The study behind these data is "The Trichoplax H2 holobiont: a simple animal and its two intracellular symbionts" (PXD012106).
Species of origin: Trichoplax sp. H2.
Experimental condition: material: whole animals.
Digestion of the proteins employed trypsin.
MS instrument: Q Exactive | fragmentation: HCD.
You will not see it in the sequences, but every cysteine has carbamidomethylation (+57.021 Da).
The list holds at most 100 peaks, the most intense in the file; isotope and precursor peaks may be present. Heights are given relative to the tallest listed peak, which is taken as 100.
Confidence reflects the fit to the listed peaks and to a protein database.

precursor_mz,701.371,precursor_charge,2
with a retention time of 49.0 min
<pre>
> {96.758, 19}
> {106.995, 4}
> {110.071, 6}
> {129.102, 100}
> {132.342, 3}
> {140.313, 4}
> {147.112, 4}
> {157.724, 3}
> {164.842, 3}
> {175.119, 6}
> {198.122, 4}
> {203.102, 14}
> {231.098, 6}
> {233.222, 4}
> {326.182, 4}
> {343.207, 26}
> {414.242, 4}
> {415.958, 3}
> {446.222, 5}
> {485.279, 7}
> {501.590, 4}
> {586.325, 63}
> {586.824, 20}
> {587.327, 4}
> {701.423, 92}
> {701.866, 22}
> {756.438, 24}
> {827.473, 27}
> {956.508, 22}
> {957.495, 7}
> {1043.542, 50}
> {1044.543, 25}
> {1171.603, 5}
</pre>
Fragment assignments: 175.119 = y(1); 343.207 = y(3); 414.242 = y(4); 485.279 = y(5); 586.325 = y(6); 756.438 = y(8); 827.473 = y(9); 956.508 = y(10); 1043.542 = y(11); 231.098 = b(2); 446.222 = b(4); 326.182 = y(3)-NH3; 203.102 = a(2); 587.327 = y(6) M+1; 1044.543 = y(11) M+1
First choice: TEKSEAGITAAPAR (0.99)
PTMs: none | Elemental formula: C58H100N18O22 | Share of listed intensity explained: 48% | Backbone bonds with an ion: 10 of 13